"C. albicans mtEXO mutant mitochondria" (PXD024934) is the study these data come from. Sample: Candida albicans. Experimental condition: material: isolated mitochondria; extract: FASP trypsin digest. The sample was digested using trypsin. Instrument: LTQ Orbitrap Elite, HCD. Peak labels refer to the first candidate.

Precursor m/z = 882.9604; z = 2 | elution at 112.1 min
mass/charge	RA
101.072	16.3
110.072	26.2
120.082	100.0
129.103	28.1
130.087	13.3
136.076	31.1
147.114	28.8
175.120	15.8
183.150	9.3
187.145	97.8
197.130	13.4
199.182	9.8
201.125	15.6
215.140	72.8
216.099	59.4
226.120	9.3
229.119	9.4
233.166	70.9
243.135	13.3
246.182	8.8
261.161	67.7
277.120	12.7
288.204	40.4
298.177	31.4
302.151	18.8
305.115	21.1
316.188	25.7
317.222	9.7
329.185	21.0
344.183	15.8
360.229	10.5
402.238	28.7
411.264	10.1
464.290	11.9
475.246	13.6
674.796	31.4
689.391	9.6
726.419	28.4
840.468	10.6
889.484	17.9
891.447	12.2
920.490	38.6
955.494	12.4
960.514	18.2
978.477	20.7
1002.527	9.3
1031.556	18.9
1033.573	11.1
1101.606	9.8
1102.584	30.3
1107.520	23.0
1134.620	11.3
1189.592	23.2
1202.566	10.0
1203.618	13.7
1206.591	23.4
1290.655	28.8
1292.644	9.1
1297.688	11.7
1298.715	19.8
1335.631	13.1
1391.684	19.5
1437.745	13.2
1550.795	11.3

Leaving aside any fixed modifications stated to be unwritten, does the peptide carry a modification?
Nope.

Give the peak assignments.
147.114: y(1); 402.238: y(4); 726.419: y(7); 840.468: y(8); 955.494: y(9); 1189.592: y(11); 1391.684: y(13); 261.161: b(2); 129.103: y(1)-H2O; 130.087: y(1)-NH3; 233.166: a(2); 298.177: int. ITT-H2O; 316.188: int. ITT; 120.082: imm F

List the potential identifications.
FLITTSFDNPNLGPTK
Posterior probability: 90%
Runners-up: none found

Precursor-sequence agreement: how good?
The calculated m/z comes out at 882.9620, for an error of -1.8 ppm.

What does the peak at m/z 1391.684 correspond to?
The peak at m/z 1391.684 is y(13): the last 13 residues (TTSFDNPNLGPTK), charge 1+.